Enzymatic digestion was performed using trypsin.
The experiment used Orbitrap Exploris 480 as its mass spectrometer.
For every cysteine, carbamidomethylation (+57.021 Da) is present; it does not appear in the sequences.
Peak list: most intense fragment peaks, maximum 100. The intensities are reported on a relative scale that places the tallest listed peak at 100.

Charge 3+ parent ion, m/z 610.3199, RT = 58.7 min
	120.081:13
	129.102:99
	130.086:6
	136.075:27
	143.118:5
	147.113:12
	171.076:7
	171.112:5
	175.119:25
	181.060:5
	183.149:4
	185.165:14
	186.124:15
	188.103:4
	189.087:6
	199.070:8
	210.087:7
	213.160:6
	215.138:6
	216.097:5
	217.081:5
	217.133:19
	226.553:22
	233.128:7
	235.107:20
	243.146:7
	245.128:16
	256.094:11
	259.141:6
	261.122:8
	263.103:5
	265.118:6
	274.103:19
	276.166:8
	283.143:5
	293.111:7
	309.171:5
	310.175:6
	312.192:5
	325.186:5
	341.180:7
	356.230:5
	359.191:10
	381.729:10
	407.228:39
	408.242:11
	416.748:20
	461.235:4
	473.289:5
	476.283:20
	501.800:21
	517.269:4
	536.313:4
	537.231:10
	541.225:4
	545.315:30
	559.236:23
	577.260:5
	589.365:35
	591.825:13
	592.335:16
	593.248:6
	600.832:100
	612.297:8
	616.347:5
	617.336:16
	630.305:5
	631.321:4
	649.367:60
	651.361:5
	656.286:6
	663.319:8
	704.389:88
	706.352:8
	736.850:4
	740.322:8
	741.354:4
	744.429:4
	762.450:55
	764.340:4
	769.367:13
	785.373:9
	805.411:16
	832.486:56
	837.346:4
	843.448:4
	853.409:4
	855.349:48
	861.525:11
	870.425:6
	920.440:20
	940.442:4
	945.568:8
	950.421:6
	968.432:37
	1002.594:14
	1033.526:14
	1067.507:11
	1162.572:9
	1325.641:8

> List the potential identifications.
DFGKEYDIVIGGKPYK (99%)

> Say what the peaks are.
Imm-F (120.081); y1-H2O (129.102); y1-NH3 (130.086); Imm-Y (136.075); y1 (147.113); b4-NH3(2+) (216.097); a2 (235.107); int GGK (243.146); b2 (263.103); y2 (310.175); y6(2+) (325.186); int IGGK (356.230); y7(2+) (381.729); y3 (407.228); y10-H2O(2+) (536.313); y10(2+) (545.315); b5 (577.260); y6 (649.367); b6 (740.322); y7 (762.450); b7-H2O (837.346); b7 (855.349); y8 (861.525); a8 (940.442); b8-H2O (950.421); b8 (968.432); b9 (1067.507); b10-H2O (1162.572)

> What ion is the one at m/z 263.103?
At m/z 263.103: b2, corresponding to the first 2 residues (DF), charge 1+.

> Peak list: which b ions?
b2, b5, b6, b7, b8 and b9.